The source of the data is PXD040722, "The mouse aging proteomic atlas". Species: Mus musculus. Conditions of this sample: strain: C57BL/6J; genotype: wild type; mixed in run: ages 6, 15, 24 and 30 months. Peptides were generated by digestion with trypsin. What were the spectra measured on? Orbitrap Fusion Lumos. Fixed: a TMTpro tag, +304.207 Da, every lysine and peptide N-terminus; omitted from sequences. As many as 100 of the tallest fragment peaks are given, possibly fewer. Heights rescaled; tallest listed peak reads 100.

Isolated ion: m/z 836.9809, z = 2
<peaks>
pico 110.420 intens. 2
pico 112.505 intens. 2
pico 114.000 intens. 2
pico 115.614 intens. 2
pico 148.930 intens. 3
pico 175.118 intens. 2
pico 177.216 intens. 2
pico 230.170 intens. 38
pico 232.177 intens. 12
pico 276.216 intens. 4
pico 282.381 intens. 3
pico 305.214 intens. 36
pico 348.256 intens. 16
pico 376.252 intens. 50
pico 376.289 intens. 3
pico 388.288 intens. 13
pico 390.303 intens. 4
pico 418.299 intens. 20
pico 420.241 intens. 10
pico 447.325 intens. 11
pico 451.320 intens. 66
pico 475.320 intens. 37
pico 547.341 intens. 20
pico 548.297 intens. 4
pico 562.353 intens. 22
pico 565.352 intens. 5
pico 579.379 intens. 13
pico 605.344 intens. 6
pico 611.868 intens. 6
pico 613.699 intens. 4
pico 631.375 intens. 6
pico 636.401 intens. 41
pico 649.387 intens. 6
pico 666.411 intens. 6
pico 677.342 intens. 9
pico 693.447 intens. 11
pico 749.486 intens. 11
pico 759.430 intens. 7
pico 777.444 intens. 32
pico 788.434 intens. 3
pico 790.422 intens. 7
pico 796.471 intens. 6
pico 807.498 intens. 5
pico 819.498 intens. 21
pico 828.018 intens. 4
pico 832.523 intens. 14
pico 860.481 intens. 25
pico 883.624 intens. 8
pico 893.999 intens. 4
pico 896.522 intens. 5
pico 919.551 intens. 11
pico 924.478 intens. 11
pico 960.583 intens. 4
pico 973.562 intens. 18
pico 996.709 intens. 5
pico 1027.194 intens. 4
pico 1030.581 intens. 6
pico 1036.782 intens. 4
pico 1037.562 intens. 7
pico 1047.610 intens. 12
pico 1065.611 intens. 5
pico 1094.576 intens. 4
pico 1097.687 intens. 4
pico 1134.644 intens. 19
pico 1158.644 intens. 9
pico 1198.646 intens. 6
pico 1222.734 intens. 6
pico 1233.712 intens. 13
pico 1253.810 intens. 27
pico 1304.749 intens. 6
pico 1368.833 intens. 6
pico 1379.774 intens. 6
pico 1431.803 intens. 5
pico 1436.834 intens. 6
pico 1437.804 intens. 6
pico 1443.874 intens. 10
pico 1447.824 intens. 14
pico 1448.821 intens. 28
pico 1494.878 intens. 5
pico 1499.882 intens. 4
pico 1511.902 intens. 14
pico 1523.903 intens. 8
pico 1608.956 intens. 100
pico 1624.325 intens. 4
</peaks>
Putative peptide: AVSSQM[Oxidation]IGQK [99%]
Mods: oxidation on M6 | Theoretical neutral mass: 1671.9475 Da | Error: -0.1 ppm | Share of listed intensity explained: 49% | Cleavages seen: 9 of 9 | Source protein: Succinate--CoA ligase [ADP-forming] subunit beta, mitochondrial (Sucla2, Q9Z2I9) | Protein positions: 130-139 | Protein's organism: Mus musculus
Marked peaks:
305.214	whole tag
348.256	a1
376.252	b1
447.325	a2
451.320	y1
475.320	b2
562.353	b3
579.379	y2
631.375	b4-18
636.401	y3
649.387	b4
749.486	y4
759.430	b5-18
777.444	b5
832.523	y5-64
860.481	b6-64
896.522	y5
924.478	b6
960.583	y6-64
973.562	b7-64
1030.581	b8-64
1037.562	b7
1047.610	y7-64
1094.576	b8
1134.644	y8-64
1158.644	b9-64
1198.646	y8
1233.712	y9-64